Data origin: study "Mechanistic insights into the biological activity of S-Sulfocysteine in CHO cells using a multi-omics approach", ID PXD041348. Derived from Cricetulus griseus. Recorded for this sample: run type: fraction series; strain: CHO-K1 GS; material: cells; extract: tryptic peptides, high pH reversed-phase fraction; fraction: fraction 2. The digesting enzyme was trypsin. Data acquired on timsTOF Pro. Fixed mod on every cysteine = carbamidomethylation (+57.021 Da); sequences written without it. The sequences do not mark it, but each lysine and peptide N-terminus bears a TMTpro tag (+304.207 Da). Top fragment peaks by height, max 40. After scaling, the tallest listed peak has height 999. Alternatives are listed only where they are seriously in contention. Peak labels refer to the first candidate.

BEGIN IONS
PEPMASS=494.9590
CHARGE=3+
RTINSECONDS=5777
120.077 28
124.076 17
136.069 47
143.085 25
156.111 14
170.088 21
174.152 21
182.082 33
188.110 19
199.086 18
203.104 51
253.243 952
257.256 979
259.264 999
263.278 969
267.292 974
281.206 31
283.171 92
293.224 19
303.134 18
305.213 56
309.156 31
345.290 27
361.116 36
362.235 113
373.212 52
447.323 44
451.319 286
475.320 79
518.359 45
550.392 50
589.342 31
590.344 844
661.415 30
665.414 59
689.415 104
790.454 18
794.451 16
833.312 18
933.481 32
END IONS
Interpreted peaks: 451.319 -> y1 +K | 550.392 -> y2 +V | 665.414 -> y3 +D | 794.451 -> y4 +E | 362.235 -> b1 +G | 475.320 -> b2 +L | 590.344 -> b3 +D | 689.415 -> b4 +V | 933.481 -> b6 +ED | 447.323 -> a2 | 661.415 -> a4 | 305.213 -> tag ion
Proposed peptide: GLDVEDVK [secure, 99%]
Mods: only the fixed ones; Formula: C53[13C]14H113N11[15N]4O21; Calculated mass: 1481.8587 Da; Explained intensity: 23%; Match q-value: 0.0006; Precursor neutral mass: 1481.855 Da